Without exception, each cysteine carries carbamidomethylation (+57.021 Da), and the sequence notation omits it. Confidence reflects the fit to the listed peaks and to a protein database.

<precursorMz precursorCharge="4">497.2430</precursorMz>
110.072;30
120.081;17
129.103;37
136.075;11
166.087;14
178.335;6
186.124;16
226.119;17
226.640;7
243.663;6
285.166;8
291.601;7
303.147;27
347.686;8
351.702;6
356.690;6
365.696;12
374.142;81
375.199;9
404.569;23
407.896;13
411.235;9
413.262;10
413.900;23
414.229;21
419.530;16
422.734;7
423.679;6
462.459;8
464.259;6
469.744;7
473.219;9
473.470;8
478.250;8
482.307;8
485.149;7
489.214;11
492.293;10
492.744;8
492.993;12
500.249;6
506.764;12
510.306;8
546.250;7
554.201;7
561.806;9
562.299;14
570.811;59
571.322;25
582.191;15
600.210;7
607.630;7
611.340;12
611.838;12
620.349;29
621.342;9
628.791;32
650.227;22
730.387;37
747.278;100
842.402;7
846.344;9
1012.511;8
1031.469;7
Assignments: -
Candidates, best first: no peptide assigned
Precursor neutral mass: 1984.943 Da

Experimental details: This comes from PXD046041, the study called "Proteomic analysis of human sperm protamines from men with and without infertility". Organism of origin: Homo sapiens. Experimental condition: material: sperm; extract: acid-extracted protamines, gel bands of protamine 1 and 2. Proteolytic enzyme: chymotrypsin. The mass spectrometer used for acquisition was Orbitrap Fusion Lumos.